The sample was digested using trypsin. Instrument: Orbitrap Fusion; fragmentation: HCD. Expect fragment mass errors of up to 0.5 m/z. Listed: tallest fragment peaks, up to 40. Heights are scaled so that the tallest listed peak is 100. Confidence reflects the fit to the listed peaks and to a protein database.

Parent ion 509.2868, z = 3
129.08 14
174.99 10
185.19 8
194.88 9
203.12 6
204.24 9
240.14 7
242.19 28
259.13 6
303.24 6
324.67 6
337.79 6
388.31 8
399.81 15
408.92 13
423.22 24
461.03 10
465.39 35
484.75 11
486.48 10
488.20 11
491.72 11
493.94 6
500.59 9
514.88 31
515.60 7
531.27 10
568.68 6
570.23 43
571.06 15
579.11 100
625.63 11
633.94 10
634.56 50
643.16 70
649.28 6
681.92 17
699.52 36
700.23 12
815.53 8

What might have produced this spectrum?
* GALQQVLVVDDGRR, probability 0.99

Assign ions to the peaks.
* 129.08 = b(2)+
* 174.99 = y(1)+
* 194.88 = y(3)++
* 242.19 = b(3)+
* 388.31 = y(3)+
* 399.81 = y(7)-H2O++
* 408.92 = y(7)++
* 465.39 = y(8)++
* 514.88 = y(9)++
* 570.23 = b(11)++
* 579.11 = y(10)++
* 633.94 = y(11)-H2O++
* 643.16 = y(11)++
* 699.52 = y(12)++